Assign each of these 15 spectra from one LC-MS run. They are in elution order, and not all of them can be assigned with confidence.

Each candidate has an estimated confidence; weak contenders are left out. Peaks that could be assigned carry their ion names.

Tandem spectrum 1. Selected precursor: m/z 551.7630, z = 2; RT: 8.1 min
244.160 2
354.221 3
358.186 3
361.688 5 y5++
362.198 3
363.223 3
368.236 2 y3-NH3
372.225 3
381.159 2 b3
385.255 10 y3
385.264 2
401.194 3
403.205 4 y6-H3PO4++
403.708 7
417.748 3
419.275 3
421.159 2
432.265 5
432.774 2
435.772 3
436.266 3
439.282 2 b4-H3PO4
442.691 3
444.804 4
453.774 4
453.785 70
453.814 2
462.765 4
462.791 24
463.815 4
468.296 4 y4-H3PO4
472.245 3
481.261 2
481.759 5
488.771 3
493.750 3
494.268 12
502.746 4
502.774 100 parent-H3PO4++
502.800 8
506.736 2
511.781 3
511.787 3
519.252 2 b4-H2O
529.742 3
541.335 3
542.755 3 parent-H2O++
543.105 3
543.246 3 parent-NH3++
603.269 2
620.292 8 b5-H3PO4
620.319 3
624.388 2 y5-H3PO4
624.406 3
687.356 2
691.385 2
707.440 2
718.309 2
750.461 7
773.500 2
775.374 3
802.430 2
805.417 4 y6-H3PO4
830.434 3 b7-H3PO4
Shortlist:
1) AKT[+79.9663]RT[+79.9663]PLR, probability 0.99
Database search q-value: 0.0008; Observed mass: 1101.511 Da

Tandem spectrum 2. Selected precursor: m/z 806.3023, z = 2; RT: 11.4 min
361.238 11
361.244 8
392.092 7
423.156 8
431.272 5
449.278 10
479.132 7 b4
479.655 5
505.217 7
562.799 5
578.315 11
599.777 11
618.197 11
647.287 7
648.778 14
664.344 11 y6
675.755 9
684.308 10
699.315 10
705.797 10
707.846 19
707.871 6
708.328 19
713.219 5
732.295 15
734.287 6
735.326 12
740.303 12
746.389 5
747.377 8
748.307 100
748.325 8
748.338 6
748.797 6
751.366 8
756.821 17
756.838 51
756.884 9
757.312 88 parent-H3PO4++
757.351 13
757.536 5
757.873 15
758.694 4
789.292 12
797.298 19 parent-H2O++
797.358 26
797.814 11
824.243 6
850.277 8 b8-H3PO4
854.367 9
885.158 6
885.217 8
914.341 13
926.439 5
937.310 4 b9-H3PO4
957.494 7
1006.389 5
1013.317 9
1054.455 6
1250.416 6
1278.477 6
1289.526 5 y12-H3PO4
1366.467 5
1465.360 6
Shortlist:
1) HSSS[+79.9663]SSQS[+79.9663]SEISTK, probability 0.10
2) HSSS[+79.9663]S[+79.9663]SQSSEISTK, probability 0.10
3) HSS[+79.9663]SSSQS[+79.9663]SEISTK, probability 0.10
4) HSS[+79.9663]SS[+79.9663]SQSSEISTK, probability 0.10
The doubt is over which residue is modified.
Observed mass: 1610.590 Da

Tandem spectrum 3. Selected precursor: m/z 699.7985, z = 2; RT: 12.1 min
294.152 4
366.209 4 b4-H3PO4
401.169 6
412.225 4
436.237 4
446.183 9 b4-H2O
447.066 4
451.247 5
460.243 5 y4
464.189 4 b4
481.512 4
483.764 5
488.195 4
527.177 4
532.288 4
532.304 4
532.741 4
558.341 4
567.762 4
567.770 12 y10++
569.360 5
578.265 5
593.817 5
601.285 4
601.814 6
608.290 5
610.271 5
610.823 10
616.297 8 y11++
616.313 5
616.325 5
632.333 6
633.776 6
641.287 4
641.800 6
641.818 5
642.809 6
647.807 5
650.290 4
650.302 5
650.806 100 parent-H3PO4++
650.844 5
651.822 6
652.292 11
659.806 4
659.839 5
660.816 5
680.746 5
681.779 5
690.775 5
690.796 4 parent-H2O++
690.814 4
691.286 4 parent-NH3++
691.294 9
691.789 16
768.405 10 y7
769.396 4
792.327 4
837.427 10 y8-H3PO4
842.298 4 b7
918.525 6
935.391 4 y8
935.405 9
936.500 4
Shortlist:
1) S[+79.9663]PAKS[+79.9663]PNPSTPR, probability 0.95
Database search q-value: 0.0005; Observed mass: 1397.582 Da

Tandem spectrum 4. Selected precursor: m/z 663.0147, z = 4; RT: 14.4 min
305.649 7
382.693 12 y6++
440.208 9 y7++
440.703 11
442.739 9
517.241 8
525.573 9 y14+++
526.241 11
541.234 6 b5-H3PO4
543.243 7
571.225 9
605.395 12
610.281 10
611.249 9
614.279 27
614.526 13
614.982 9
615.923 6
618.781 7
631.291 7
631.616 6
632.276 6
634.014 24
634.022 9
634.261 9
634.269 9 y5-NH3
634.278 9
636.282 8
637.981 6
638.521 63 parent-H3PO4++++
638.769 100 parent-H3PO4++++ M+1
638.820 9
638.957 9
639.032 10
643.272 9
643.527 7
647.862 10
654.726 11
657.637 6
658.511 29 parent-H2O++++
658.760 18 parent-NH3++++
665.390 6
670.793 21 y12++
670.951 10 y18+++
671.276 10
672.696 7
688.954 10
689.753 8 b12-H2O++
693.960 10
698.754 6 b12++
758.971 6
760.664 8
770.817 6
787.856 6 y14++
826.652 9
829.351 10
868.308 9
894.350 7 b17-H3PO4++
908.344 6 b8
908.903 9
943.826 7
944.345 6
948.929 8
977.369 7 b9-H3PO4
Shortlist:
1) REGES[+79.9663]PTAS[+79.9663]PHSSATDDLHHSDR, probability 0.80
2) REGES[+79.9663]PT[+79.9663]ASPHSSATDDLHHSDR, probability 0.05
The doubt is over which residue is modified.
Observed mass: 2648.030 Da

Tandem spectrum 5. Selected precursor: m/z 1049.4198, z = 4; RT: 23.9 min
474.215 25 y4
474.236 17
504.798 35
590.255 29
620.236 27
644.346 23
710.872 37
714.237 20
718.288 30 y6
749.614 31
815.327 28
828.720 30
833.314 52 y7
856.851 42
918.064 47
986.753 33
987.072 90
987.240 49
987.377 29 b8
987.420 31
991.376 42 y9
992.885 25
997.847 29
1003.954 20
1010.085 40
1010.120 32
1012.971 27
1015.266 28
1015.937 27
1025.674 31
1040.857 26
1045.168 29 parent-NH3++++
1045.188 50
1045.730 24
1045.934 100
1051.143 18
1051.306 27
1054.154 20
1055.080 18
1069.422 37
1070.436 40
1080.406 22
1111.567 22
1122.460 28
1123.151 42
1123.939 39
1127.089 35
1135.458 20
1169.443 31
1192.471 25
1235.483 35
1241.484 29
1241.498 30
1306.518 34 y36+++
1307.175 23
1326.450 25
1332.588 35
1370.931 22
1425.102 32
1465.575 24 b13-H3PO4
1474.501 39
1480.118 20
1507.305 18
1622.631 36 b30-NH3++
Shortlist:
1) YNTEGRVS[+79.9663]PS[+79.9663]PSQESLSSSKSDTDTGVC[+57.0215]SGTDEDPDDK, probability 0.25
2) YNTEGRVS[+79.9663]PSPSQESLSSSKSDTDTGVC[+57.0215]S[+79.9663]GTDEDPDDK, probability 0.05
The doubt is over which residue is modified.
Observed mass: 4193.650 Da

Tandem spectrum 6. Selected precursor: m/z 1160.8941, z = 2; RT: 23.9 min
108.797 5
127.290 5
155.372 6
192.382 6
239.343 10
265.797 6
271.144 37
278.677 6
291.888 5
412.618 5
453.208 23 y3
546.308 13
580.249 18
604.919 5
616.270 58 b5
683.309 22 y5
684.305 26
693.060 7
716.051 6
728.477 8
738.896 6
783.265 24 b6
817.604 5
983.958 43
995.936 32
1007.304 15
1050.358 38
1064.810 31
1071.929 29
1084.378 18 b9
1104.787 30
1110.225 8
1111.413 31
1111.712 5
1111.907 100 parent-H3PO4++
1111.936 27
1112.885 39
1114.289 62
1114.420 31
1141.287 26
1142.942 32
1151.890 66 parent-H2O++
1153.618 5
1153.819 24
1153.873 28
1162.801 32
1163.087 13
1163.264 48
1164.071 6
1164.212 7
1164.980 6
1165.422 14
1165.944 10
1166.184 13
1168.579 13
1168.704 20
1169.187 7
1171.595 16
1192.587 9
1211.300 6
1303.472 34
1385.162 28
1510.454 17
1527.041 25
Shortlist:
1) [-17.0265]-QKFNDS[+79.9663]EGDDT[+79.9663]EETEDYR, probability 0.80
2) [-17.0265]-QKFNDS[+79.9663]EGDDTEET[+79.9663]EDYR, probability 0.05
The doubt is over which residue is modified.
Observed mass: 2319.774 Da

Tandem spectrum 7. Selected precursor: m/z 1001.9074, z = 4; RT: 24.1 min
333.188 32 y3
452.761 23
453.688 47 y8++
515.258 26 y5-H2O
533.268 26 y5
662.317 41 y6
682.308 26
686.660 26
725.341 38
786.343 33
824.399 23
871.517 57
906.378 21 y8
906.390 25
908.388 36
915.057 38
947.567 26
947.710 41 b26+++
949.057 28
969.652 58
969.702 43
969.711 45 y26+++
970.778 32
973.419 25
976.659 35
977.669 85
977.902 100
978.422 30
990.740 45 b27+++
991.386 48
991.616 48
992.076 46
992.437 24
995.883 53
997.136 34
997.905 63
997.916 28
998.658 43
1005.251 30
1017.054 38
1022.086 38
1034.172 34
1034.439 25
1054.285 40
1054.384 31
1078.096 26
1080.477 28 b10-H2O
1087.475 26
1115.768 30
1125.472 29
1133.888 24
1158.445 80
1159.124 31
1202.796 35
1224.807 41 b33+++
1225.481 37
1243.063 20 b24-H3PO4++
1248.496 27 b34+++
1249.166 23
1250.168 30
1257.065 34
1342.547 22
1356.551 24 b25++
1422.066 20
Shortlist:
1) [-17.0265]-QGEDLAHVQHPTGAGPHAQEEDS[+79.9663]QEEEEEDEEAASR, probability 0.45
2) [-17.0265]-QGEDLAHVQHPT[+79.9663]GAGPHAQEEDSQEEEEEDEEAASR, probability 0.45
The doubt is over which residue is modified.
Observed mass: 4003.600 Da

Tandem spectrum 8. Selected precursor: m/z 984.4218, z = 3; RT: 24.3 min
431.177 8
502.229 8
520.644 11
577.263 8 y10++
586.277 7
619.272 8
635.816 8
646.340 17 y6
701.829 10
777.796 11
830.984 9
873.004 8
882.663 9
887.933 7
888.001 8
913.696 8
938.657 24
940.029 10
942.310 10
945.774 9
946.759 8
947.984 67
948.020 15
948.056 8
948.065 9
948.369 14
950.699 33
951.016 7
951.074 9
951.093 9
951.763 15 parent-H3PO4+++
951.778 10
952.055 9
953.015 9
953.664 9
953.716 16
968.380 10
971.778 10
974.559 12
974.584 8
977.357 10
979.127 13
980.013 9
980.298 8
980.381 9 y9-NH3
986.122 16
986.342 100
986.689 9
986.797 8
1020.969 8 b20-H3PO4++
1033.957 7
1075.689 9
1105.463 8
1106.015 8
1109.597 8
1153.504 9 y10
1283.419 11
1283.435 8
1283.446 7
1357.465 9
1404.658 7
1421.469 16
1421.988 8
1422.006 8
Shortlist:
1) RGEGDAPFS[+79.9663]EPGTTSTQRPSS[+79.9663]PETATK, probability 0.20
2) RGEGDAPFSEPGTTS[+79.9663]TQRPSS[+79.9663]PETATK, probability 0.10
3) RGEGDAPFSEPGTTSTQRPS[+79.9663]S[+79.9663]PETATK, probability 0.05
The doubt is over which residue is modified.
Observed mass: 2950.244 Da

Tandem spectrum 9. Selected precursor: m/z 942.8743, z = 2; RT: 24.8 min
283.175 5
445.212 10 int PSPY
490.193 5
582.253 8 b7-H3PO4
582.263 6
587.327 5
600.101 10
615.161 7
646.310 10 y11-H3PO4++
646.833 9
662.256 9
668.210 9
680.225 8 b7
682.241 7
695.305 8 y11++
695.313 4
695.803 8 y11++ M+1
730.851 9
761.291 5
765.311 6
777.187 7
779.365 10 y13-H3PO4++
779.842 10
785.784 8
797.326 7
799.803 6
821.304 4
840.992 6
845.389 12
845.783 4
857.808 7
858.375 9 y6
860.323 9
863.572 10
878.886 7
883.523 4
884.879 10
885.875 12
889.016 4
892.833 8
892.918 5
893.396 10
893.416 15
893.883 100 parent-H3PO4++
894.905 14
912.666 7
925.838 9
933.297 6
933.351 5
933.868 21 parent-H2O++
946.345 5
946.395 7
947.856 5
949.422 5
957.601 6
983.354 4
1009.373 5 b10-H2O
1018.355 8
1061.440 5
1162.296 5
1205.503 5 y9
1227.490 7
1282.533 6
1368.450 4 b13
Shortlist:
1) GGDVS[+79.9663]PSPYSSSS[+79.9663]WRR, probability 0.25
2) GGDVS[+79.9663]PSPYSSS[+79.9663]SWRR, probability 0.25
3) GGDVS[+79.9663]PSPYSS[+79.9663]SSWRR, probability 0.15
4) GGDVS[+79.9663]PSPYS[+79.9663]SSSWRR, probability 0.15
The doubt is over which residue is modified.
Observed mass: 1883.734 Da

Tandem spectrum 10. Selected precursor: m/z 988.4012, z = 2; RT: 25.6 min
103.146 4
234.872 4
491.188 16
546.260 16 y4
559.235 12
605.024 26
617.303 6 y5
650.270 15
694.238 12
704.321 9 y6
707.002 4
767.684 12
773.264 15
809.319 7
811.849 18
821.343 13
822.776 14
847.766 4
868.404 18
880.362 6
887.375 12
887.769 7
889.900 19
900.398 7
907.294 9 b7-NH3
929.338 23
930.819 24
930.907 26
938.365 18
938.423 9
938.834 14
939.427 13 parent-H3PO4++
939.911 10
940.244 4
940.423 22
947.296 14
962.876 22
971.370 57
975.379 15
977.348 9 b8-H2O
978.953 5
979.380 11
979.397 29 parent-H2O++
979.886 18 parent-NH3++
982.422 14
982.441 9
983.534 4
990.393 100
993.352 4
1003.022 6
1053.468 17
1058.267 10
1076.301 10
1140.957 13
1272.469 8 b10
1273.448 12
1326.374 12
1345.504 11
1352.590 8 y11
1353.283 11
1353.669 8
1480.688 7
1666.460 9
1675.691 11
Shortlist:
1) QAS[+79.9663]EQNWANYSAEQNR, probability 0.90
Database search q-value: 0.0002; Observed mass: 1974.788 Da

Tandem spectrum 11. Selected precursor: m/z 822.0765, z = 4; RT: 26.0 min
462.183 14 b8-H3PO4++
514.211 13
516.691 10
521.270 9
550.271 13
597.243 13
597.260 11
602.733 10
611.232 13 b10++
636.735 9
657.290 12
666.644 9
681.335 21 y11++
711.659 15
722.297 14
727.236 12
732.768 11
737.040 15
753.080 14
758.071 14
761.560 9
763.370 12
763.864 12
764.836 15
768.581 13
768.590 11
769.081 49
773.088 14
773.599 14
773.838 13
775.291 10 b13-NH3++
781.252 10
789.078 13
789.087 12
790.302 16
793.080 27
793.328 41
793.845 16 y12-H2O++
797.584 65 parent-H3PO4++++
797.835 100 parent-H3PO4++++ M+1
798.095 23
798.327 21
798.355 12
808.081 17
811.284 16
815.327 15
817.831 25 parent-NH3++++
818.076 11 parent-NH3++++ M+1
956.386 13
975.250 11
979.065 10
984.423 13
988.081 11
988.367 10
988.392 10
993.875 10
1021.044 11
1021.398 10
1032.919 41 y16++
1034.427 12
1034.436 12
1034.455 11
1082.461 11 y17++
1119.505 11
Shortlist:
1) KPHDC[+57.0215]ES[+79.9663]STVSEEDY[+79.9663]FSSHRDELQSR, probability 0.15
2) KPHDC[+57.0215]ESS[+79.9663]TVSEEDY[+79.9663]FSSHRDELQSR, probability 0.15
The doubt is over which residue is modified.
Observed mass: 3284.277 Da

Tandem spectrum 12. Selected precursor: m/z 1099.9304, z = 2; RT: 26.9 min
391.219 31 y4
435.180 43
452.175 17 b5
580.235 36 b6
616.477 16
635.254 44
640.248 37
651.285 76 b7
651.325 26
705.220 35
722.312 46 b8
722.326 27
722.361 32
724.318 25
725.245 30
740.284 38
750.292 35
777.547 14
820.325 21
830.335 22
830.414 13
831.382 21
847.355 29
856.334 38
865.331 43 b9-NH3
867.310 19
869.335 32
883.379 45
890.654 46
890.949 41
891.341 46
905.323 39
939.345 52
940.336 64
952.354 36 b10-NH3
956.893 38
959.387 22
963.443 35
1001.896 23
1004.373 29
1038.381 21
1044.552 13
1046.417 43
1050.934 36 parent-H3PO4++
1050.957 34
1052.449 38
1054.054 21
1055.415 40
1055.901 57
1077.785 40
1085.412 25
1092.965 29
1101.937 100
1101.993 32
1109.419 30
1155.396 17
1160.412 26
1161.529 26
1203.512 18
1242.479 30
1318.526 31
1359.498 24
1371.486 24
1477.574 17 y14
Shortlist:
1) GGSYSQAAC[+57.0215]SDS[+79.9663]AQGSDVSLTA, probability 0.30
2) GGSYSQAAC[+57.0215]SDSAQGS[+79.9663]DVSLTA, probability 0.20
3) GGSYSQAAC[+57.0215]S[+79.9663]DSAQGSDVSLTA, probability 0.10
The doubt is over which residue is modified.
Observed mass: 2197.846 Da

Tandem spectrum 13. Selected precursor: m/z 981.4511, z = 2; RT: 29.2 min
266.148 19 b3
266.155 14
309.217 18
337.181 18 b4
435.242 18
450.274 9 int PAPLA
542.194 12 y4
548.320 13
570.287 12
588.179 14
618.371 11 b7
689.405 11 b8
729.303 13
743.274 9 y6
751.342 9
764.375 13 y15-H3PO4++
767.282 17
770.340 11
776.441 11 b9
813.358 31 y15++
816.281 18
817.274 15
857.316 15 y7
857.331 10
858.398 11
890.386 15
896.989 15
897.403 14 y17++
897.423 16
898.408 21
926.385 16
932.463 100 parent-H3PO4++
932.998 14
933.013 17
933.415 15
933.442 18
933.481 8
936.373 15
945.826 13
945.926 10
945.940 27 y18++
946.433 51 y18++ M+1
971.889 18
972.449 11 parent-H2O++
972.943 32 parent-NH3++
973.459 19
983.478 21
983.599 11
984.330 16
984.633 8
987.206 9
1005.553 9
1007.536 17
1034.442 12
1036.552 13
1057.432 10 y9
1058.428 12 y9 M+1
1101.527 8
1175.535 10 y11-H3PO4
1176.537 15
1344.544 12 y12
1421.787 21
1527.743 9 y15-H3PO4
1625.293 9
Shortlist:
1) APPAPLAASEVTNSNS[+79.9663]AER, probability 0.80
2) APPAPLAASEVTNS[+79.9663]NSAER, probability 0.20
The doubt is over which residue is modified.
Observed mass: 1960.888 Da

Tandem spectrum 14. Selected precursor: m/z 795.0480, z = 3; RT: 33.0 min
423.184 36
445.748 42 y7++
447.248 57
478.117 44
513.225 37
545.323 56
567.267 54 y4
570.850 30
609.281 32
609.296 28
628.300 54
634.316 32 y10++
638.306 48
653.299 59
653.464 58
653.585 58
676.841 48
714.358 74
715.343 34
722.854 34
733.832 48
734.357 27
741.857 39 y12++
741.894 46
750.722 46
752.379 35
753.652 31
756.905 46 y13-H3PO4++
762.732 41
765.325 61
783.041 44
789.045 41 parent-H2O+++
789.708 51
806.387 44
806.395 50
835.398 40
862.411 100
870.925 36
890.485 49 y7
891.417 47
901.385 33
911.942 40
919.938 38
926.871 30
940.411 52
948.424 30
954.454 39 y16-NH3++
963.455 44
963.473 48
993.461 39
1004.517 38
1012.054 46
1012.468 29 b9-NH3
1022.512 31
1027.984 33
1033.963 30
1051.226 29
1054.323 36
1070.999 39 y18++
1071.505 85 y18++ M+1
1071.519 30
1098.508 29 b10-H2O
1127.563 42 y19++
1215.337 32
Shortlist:
1) ELSESVQQQST[+79.9663]PVPLIS[+79.9663]PKR, probability 0.85
2) ELSESVQQQS[+79.9663]TPVPLIS[+79.9663]PKR, probability 0.05
The doubt is over which residue is modified.
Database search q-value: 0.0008; Observed mass: 2382.122 Da

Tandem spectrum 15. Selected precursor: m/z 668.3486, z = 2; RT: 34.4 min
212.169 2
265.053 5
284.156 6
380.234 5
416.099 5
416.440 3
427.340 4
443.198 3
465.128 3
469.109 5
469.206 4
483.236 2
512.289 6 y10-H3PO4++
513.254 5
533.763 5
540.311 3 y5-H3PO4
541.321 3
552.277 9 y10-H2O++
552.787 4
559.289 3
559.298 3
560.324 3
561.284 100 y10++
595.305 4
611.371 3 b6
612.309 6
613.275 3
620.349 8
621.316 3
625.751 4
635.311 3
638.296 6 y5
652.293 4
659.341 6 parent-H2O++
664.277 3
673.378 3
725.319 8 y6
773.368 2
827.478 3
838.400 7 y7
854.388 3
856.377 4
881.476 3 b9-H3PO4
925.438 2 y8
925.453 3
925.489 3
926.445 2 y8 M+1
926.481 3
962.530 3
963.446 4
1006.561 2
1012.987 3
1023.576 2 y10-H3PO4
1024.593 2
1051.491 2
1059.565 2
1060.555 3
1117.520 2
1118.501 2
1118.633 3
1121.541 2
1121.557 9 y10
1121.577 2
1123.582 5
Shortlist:
1) LTPVSLSNS[+79.9663]PIK, probability 0.98
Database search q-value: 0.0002; Observed mass: 1334.683 Da

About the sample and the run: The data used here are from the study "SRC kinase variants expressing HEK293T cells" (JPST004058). organism=Homo sapiens. Recorded for this sample: strain: HEK293T; material: cell lysate; extract: TiO2 phosphopeptide enrichment; genotype: GFP only (control). The peptides come from proteins digested with trypsin.